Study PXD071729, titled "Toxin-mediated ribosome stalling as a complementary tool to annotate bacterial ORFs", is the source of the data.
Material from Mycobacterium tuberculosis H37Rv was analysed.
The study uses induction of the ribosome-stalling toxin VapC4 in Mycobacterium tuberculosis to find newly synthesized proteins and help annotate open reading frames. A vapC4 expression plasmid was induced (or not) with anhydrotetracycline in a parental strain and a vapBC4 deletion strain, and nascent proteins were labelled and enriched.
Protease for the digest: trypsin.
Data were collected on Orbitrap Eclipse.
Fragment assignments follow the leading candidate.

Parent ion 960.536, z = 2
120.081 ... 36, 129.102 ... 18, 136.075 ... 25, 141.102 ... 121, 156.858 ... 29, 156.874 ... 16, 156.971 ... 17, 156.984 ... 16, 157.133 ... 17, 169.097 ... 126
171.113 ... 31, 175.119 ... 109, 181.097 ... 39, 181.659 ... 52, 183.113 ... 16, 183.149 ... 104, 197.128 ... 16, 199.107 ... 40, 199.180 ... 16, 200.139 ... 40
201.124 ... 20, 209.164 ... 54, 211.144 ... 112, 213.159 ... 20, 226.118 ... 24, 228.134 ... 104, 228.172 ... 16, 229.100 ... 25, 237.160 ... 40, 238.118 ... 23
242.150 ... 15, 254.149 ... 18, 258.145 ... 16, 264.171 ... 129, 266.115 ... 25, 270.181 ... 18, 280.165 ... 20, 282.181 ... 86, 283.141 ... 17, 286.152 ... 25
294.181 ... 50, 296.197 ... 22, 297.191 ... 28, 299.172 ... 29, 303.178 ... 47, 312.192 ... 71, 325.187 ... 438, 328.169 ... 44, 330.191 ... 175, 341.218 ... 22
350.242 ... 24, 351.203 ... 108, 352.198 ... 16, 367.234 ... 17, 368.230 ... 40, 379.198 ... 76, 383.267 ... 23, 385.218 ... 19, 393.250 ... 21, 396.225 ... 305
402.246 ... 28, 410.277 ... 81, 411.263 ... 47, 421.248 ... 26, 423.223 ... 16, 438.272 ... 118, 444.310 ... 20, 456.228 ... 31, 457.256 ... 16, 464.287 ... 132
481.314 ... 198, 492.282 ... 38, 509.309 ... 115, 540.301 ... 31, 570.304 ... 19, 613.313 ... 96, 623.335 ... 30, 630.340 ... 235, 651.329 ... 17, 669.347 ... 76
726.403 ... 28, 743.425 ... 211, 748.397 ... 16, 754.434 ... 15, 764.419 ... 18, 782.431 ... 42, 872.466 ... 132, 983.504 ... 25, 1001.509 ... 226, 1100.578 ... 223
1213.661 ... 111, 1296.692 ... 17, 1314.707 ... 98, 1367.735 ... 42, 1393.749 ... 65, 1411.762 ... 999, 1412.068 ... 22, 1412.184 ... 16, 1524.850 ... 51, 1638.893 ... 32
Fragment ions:
m/z 175.119: y1 +R
m/z 303.178: y2 +Q
m/z 402.246: y3 +V
m/z 630.340: y5 +PM
m/z 743.425: y6 +L
m/z 872.466: y7 +E
m/z 1001.509: y8 +E
m/z 1100.578: y9 +V
m/z 1213.661: y10 +L
m/z 1314.707: y11 +T
m/z 1411.762: y12 +P
m/z 1524.850: y13 +L
m/z 1638.893: y14 +N
m/z 169.097: b2 +AP
m/z 282.181: b3 +L
m/z 396.225: b4 +N
m/z 509.309: b5 +L
m/z 286.152: y2-NH3
m/z 385.218: y3-NH3
m/z 613.313: y5-NH3
m/z 726.403: y6-NH3
m/z 983.504: y8-H2O
m/z 1296.692: y11-H2O
m/z 1393.749: y12-H2O
m/z 264.171: b3-H2O
m/z 379.198: b4-NH3
m/z 492.282: b5-NH3
m/z 141.102: a2
m/z 368.230: a4
m/z 481.314: a5
m/z 171.113: int(PT-CO)
m/z 181.097: int(PT-H2O)
m/z 183.149: int(PL-CO)
m/z 199.107: int(PT)
m/z 200.139: int(LN-CO)
m/z 211.144: int(PL)
m/z 213.159: int(LV)
m/z 228.134: int(LN)
m/z 229.100: int(PM)
m/z 294.181: int(LPT-H2O)
m/z 312.192: int(LPT)
m/z 325.187: int(PLN)
m/z 328.169: int(PMV)
m/z 341.218: int(LNL)
m/z 411.263: int(PTLV)
m/z 438.272: int(PLNL)
m/z 456.228: int(PMVQ)
m/z 540.301: int(PTLVE)
m/z 669.347: int(PTLVEE)
Candidates:
1) APLNLPTLVEELPMVQR (prob. 99%)
PTMs: none | Calculated mass: 1919.0550 Da | Protein match: Methyltransferase type 12 domain-containing protein (Rv2954c, I6X5U4) | Residues: 223-239 | Measured neutral mass: 1919.057 Da | Order not fixed by the main ion series: A1-P2, P13-M14